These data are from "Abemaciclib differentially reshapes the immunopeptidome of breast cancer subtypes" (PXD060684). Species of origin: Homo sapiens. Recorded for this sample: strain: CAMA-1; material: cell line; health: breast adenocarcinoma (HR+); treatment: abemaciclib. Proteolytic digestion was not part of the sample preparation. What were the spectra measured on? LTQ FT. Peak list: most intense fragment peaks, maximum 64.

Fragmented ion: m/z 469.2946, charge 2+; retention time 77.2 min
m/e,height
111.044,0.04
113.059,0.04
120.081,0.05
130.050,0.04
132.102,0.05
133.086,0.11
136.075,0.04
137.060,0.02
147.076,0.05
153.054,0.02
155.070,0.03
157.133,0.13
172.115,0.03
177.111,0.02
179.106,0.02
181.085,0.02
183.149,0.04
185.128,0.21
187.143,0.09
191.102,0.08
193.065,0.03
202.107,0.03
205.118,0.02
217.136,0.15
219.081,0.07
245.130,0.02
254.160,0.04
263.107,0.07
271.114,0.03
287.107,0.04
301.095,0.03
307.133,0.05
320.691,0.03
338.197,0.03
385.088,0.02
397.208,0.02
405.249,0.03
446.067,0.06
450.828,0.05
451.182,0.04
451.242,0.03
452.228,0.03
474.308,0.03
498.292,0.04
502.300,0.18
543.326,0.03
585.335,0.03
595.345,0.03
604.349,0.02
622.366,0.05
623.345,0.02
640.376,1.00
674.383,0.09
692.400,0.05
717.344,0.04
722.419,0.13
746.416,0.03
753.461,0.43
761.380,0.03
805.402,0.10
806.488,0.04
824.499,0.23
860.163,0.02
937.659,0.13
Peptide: LALPRPSAL (99%)
Chemical formula: C43H76N12O11 | Calculated mass: 936.5757 Da | Explained intensity: 47% | Bonds covered: 5 of 8 | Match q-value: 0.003 | From protein: Protein GREB1 (GREB1, Q4ZG55) | Organism: Homo sapiens | Observed mass: 936.575 Da
Ion assignments: 132.102 = y1 | 543.326 = y5 | 640.376 = y6 | 320.691 = y6²⁺ | 753.461 = y7 | 824.499 = y8 | 185.128 = b2 | 806.488 = b8 | 622.366 = y6-H2O | 623.345 = y6-NH3 | 157.133 = a2 | 254.160 = int(PR)